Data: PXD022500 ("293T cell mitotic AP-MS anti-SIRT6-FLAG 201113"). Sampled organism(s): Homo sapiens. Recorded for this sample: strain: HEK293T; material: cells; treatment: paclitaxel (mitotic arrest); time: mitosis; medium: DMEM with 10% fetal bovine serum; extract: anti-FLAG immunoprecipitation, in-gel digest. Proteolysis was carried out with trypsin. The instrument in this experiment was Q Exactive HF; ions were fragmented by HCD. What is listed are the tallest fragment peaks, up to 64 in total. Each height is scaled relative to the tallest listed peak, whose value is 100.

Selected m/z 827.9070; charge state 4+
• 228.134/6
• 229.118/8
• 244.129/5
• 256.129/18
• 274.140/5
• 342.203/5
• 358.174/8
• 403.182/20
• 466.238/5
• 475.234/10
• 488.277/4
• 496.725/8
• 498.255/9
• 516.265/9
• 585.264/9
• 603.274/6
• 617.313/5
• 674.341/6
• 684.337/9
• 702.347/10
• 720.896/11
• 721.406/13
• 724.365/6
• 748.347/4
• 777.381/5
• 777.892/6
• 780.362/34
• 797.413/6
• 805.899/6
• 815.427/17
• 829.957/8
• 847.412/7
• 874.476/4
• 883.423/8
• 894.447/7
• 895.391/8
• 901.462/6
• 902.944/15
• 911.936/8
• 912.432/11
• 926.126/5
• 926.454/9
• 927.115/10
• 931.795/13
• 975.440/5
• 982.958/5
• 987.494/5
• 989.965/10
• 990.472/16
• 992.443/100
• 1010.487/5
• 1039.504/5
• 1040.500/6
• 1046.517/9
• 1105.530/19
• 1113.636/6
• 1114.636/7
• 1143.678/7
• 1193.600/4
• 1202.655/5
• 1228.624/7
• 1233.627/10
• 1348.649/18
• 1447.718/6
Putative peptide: SSVELPPYSGTVLC(+71.04)GTQAVDKLPDGQEYQR
Match confidence: 40%
Not ruled out: something else 60%
Observed mass: 3307.599 Da
Labelled peaks:
• 228.134/6 = unknown
• 229.118/8 = int(VE)
• 244.129/5 = int(DK)
• 256.129/18 = b(3)-H2O
• 274.140/5 = b(3)
• 342.203/5 = int(VEL)
• 358.174/8 = int(PPY)
• 403.182/20 = b(4)
• 466.238/5 = y(3)
• 475.234/10 = unknown
• 488.277/4 = unknown
• 496.725/8 = y(8)(2+)
• 498.255/9 = b(5)-H2O
• 516.265/9 = b(5)
• 585.264/9 = unknown
• 603.274/6 = int(PPYSGT)
• 617.313/5 = y(10)(2+)
• 674.341/6 = unknown
• 684.337/9 = unknown
• 702.347/10 = unknown
• 720.896/11 = unknown
• 721.406/13 = unknown
• 724.365/6 = y(12)(2+)
• 748.347/4 = unknown
• 777.381/5 = unknown
• 777.892/6 = unknown
• 780.362/34 = y(6)
• 797.413/6 = unknown
• 805.899/6 = unknown
• 815.427/17 = unknown
• 829.957/8 = unknown
• 847.412/7 = unknown
• 874.476/4 = unknown
• 883.423/8 = unknown
• 894.447/7 = unknown
• 895.391/8 = y(7)
• 901.462/6 = unknown
• 902.944/15 = y(16)(2+)
• 911.936/8 = unknown
• 912.432/11 = unknown
• 926.126/5 = unknown
• 926.454/9 = unknown
• 927.115/10 = unknown
• 931.795/13 = y(25)(3+)
• 975.440/5 = unknown
• 982.958/5 = unknown
• 987.494/5 = unknown
• 989.965/10 = y(17)(2+)
• 990.472/16 = y(17)(2+) iso1
• 992.443/100 = y(8)
• 1010.487/5 = unknown
• 1039.504/5 = unknown
• 1040.500/6 = unknown
• 1046.517/9 = y(18)(2+)
• 1105.530/19 = y(9)
• 1113.636/6 = unknown
• 1114.636/7 = unknown
• 1143.678/7 = unknown
• 1193.600/4 = unknown
• 1202.655/5 = unknown
• 1228.624/7 = unknown
• 1233.627/10 = y(10)
• 1348.649/18 = y(11)
• 1447.718/6 = y(12)